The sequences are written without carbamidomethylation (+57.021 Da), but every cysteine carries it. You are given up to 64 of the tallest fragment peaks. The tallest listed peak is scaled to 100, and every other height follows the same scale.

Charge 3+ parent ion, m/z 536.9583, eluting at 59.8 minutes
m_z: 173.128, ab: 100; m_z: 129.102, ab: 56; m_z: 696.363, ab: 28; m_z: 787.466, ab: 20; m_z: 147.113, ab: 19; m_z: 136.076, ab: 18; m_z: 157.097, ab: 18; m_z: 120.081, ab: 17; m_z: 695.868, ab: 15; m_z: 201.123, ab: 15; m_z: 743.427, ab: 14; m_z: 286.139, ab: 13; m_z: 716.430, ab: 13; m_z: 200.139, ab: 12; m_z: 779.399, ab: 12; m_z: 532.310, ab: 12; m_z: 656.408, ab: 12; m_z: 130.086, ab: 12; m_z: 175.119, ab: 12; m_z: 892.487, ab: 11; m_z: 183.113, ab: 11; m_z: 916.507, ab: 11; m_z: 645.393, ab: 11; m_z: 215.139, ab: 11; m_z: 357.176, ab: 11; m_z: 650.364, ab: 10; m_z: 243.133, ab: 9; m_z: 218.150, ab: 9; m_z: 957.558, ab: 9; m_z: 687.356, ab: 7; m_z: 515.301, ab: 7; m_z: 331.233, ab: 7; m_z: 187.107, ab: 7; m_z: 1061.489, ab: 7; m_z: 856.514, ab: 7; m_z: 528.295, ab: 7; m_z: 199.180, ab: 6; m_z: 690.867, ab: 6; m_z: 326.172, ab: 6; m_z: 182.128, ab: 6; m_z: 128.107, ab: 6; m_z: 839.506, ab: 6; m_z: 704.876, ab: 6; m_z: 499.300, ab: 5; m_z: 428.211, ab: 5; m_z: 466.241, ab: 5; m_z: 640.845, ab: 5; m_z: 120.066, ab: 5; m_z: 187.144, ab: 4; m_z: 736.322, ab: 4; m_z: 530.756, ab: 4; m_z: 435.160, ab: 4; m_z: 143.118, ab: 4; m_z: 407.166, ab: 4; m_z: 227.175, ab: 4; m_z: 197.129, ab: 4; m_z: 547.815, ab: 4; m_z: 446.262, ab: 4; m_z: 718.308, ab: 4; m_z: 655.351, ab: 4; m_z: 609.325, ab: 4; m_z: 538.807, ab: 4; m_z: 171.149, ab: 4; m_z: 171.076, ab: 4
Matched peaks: 147.113 is y1, 218.150 is y2, 331.233 is y3, 446.262 is y4, 743.427 is y7, 856.514 is y8, 957.558 is y9, 547.815 is y10++, 640.845 is y12++, 704.876 is y13++, 201.123 is b2, 696.363 is b13++, 129.102 is y1-H2O, 130.086 is y1-NH3, 200.139 is y2-H2O, 538.807 is y10-H2O++, 695.868 is y13-H2O++, 183.113 is b2-H2O, 736.322 is b7-NH3, 687.356 is b13-H2O++, 173.128 is a2, 187.144 is TI-CO internal, 197.129 is TI-H2O internal, 215.139 is TI internal, 326.172 is PLD internal, 428.211 is IQGQ[Deamidated] internal
Peptide matches: {"SIQGQ[Deamidated]HTISPLDLAK": "90%", "SIQ[Deamidated]GQHTISPLDLAK": "5%"}
Elemental formula: C70H117N19O24
Calculated mass: 1607.8519 Da
Precursor mass error: +0.7 ppm
Protein: Poly(rC)-binding protein 1 (PCBP1, Q15365)
Position in protein: 223-237
Species: Homo sapiens
Residues the ladder does not order: S1-I2, G4-Q5, S9-L11

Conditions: Species: Homo sapiens. Sample conditions: material: lung tissue; clinical group: adjacent non-malignant lung tissue; method: nanoLC-MS/MS, Q Exactive Plus, data-dependent, label-free. The data were collected using HCD fragmentation.